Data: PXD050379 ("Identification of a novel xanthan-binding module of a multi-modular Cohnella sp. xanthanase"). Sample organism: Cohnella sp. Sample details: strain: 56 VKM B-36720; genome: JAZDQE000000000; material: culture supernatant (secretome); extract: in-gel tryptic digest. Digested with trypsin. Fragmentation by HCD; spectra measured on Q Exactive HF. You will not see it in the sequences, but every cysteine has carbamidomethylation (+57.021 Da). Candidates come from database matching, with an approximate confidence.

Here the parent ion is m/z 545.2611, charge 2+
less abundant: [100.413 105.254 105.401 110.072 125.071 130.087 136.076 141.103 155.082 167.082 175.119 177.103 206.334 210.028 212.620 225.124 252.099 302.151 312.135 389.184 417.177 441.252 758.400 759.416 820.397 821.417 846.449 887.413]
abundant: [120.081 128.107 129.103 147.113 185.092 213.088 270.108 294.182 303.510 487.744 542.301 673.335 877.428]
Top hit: DPGFMTFFK
Estimated confidence: 0.99
Other candidates: none close
Elemental formula: C53H72N10O13S | Calculated mass: 1088.5001 Da | Matched intensity: 69% | Backbone bonds with an ion: 8 of 8 | Protein: Phosphoenolpyruvate carboxylase (ppc, A0ABT6TCB8) | Residues: 720-728
What each peak is: 147.113 = y1, 294.182 = y2, 441.252 = y3, 542.301 = y4, 673.335 = y5, 820.397 = y6, 877.428 = y7, 487.744 = y8++, 213.088 = b2, 270.108 = b3, 417.177 = b4, 129.103 = y1-H2O, 130.087 = y1-NH3, 252.099 = b3-H2O, 185.092 = a2, 389.184 = a4, 155.082 = int(PG), 302.151 = int(PGF), 120.081 = imm. F